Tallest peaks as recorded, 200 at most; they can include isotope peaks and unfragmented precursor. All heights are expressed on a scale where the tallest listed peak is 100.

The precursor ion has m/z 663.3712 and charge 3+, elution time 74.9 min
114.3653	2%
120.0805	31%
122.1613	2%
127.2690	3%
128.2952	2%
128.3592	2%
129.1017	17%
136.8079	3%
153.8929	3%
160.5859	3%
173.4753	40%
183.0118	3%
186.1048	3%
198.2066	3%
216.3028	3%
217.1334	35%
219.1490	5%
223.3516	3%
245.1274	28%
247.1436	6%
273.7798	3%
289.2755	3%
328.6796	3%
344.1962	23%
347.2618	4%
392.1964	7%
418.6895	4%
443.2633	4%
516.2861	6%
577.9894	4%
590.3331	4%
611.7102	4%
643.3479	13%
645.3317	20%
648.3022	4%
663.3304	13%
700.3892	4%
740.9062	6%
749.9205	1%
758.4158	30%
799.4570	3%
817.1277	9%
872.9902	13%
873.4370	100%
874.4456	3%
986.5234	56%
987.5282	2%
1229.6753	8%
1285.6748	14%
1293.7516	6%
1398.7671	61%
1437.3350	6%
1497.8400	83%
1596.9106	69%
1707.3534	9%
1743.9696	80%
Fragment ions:
| m/z | ion |
|---|---|
| 873.4370 | y7 |
| 1497.8400 | y13 |
| 1743.9696 | y15 |
| 1596.9106 | y14 |
| 1398.7671 | y12 |
| 986.5234 | y8 |
| 217.1334 | a2 |
| 120.0805 | imm. F |
| 758.4158 | y6 |
| 245.1274 | b2 |
| 344.1962 | internal PFV |
| 645.3317 | y5 |
| 1285.6748 | y11 |
| 643.3479 | y11²⁺ |
| 392.1964 | b3 |
| 516.2861 | y4 |
| 740.9062 | y13-NH3²⁺ |
| 247.1436 | internal FV |
| 219.1490 | internal FV-CO |
| 590.3331 | b5 |
| 443.2633 | internal PFVV |
| 874.4456 | y7 iso1 |
| 987.5282 | y8 iso1 |
Match: FPFVVLGNKIDLENRQV (confidence 99%)
PTMs: none | Elemental formula: C92H146N24O25 | Calculated mass: 1987.0891 Da | Error: +1.3 ppm | Backbone bonds with an ion: 10 of 16 | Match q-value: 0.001 | Protein match: Ras-related protein Rab-7a (RAB7A, P51149) | Protein positions: 118-134 | Organism: Homo sapiens | Neutral mass: 1987.092 Da

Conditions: The biological material was derived from Homo sapiens. Recorded for this sample: material: B lymphoblastoid cells (EBV-transformed), HLA-DQ8 immunopurified peptides; extract: anti-HLA-DQ immunoaffinity, acid elution. The peptides were measured without protease digestion. The measurements were made on Orbitrap Fusion.